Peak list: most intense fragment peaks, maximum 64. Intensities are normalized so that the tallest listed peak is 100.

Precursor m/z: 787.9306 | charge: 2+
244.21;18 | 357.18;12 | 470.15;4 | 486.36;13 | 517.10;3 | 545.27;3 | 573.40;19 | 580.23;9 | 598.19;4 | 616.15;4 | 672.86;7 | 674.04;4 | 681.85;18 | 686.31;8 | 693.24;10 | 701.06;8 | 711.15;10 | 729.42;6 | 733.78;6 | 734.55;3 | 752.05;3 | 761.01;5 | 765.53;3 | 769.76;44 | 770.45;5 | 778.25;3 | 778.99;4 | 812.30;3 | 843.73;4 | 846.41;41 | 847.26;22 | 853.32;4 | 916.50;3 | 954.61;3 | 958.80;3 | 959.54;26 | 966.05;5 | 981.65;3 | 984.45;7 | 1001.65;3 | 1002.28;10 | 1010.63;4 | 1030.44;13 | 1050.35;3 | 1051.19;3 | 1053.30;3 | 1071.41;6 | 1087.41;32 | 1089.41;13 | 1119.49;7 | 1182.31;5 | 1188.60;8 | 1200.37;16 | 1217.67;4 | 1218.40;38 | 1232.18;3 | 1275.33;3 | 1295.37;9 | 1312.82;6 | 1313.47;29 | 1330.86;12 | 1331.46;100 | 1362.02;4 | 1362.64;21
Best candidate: IVSSTGALC(cam)LSEIPK
Certainty: 99%
Chemical formula: C68H119N17O23S
Mass error: +5.1 ppm
Bonds covered: 11 of 14
Protein match: Dihydrolipoyl dehydrogenase (Os01g0328700, A0A9K3Y894)
Position in protein: 197-211
Organism: Oryza sativa
Neutral mass: 1573.847 Da
Residues the ladder does not order: I1-V2, P14-K15
Labelled peaks:
244.21;18 "y(2)+" | 357.18;12 "y(3)+" | 470.15;4 "b(5)-H2O+" | 486.36;13 "y(4)+" | 517.10;3 "a(6)+" | 545.27;3 "b(6)+" | 573.40;19 "y(5)+" | 580.23;9 "unassigned" | 598.19;4 "b(7)-H2O+" | 616.15;4 "b(7)+" | 672.86;7 "unassigned" | 674.04;4 "unassigned" | 681.85;18 "y(13)++" | 686.31;8 "y(6)+" | 693.24;10 "unassigned" | 701.06;8 "unassigned" | 711.15;10 "b(8)-H2O+" | 729.42;6 "b(8)+" | 733.78;6 "unassigned" | 734.55;3 "unassigned" | 752.05;3 "unassigned" | 761.01;5 "unassigned" | 765.53;3 "unassigned" | 769.76;44 "unassigned" | 770.45;5 "unassigned" | 778.25;3 "unassigned" | 778.99;4 "prec-H2O++" | 812.30;3 "unassigned" | 843.73;4 "unassigned" | 846.41;41 "y(7)+" | 847.26;22 "y(7)+ iso1" | 853.32;4 "unassigned" | 916.50;3 "unassigned" | 954.61;3 "unassigned" | 958.80;3 "unassigned" | 959.54;26 "y(8)+" | 966.05;5 "unassigned" | 981.65;3 "unassigned" | 984.45;7 "b(10)-H2O+" | 1001.65;3 "unassigned" | 1002.28;10 "b(10)+" | 1010.63;4 "unassigned" | 1030.44;13 "y(9)+" | 1050.35;3 "unassigned" | 1051.19;3 "unassigned" | 1053.30;3 "unassigned" | 1071.41;6 "b(11)-H2O+" | 1087.41;32 "y(10)+" | 1089.41;13 "b(11)+" | 1119.49;7 "unassigned" | 1182.31;5 "unassigned" | 1188.60;8 "y(11)+" | 1200.37;16 "b(12)-H2O+" | 1217.67;4 "unassigned" | 1218.40;38 "b(12)+" | 1232.18;3 "unassigned" | 1275.33;3 "unassigned" | 1295.37;9 "unassigned" | 1312.82;6 "unassigned" | 1313.47;29 "b(13)-H2O+" | 1330.86;12 "unassigned" | 1331.46;100 "b(13)+" | 1362.02;4 "unassigned" | 1362.64;21 "y(13)+"

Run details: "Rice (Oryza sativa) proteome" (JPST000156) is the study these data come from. organism=Oryza sativa. Recorded for this sample: material: undifferentiated cultured cells; extract: tryptic digest; fraction: IEF fraction 4. enzyme=trypsin. MS used: LTQ Orbitrap. The fragment scans are low resolution (about ±0.5 m/z).